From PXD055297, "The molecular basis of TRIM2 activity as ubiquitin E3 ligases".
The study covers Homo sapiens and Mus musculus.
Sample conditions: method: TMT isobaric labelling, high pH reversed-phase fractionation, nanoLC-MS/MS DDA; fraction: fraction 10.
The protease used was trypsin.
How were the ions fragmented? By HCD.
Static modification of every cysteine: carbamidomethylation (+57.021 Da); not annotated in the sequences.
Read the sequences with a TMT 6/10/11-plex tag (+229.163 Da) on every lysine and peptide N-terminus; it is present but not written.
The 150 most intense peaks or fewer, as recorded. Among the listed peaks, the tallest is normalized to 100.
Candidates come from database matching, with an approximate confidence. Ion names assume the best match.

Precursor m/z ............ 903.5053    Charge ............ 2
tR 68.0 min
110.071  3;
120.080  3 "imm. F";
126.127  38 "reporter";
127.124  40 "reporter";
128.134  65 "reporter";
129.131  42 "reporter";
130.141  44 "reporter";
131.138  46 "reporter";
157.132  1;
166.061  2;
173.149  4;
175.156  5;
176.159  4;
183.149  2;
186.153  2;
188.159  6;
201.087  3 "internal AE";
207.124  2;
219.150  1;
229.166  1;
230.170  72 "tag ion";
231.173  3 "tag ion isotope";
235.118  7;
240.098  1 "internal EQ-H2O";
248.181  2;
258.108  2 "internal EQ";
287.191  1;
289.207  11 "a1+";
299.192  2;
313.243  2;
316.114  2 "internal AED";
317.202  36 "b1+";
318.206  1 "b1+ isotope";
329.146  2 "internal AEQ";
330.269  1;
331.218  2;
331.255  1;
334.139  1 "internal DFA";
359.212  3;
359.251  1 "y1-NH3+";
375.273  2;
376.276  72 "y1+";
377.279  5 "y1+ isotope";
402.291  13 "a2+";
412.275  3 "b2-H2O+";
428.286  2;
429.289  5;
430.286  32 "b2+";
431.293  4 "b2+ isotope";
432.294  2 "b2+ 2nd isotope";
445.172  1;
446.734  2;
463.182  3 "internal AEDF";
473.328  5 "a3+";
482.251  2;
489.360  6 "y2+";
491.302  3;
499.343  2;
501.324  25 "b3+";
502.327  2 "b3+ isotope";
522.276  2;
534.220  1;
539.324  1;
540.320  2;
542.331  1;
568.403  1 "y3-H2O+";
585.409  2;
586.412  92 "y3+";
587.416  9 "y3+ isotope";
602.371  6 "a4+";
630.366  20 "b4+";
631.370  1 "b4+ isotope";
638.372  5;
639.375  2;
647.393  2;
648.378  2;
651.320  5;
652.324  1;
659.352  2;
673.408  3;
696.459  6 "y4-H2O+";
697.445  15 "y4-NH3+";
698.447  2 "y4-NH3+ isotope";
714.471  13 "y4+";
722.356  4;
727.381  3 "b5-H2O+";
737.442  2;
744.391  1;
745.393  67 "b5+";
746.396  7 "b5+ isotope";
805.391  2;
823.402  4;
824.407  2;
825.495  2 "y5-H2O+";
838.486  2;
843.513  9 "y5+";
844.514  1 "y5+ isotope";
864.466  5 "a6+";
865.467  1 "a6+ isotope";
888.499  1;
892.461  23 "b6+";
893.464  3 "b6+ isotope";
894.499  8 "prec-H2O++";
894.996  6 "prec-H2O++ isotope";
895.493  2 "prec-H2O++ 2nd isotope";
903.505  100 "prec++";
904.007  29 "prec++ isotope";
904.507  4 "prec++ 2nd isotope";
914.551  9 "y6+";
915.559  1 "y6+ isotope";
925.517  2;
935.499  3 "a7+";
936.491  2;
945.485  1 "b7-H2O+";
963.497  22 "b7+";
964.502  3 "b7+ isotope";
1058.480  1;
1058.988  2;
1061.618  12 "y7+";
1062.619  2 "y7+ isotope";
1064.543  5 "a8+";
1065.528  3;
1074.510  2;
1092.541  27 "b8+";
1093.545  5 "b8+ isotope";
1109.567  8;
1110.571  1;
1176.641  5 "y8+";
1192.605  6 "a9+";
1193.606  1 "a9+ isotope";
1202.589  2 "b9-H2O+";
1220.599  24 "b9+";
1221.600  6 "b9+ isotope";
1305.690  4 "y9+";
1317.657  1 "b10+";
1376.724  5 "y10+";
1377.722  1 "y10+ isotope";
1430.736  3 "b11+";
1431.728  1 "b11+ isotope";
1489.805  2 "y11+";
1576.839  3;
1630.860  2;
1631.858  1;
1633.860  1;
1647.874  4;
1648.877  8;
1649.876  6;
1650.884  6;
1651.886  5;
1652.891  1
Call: SLAEDFAEQPIK, 0.99
Mods: only the fixed ones
Formula: C76[13C]8H134N16[15N]2O25
Calculated monoisotopic mass: 1804.9977 Da
Precursor error: -0.9 ppm
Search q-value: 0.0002
Residues the ladder does not order: none